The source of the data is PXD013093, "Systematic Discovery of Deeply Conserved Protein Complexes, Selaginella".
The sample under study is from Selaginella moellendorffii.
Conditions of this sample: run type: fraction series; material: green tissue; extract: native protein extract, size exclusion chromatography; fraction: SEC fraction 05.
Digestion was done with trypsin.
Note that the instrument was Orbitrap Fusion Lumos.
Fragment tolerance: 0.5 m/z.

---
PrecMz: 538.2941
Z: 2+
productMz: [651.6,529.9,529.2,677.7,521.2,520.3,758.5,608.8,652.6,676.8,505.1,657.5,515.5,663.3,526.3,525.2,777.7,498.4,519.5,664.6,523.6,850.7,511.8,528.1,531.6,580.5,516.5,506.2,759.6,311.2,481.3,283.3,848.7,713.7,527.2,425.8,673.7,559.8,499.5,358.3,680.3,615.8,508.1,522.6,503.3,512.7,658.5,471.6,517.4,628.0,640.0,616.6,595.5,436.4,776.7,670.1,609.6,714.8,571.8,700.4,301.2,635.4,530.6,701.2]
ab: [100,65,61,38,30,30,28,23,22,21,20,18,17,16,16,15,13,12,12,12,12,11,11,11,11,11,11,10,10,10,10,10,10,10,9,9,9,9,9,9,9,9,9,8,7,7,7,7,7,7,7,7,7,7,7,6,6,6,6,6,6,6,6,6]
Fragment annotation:
358.3 → y(3)
436.4 → y(8)^2
529.2 → p-18^2
657.5 → y(6)
658.5 → y(6) M+1
700.4 → b(7)-18
758.5 → y(7)
759.6 → y(7) M+1
Suggested sequence: FGLTDAINPK (99%)
Formula: C49H78N12O15 | Bonds covered: 4 of 9 | Measured neutral mass: 1074.574 Da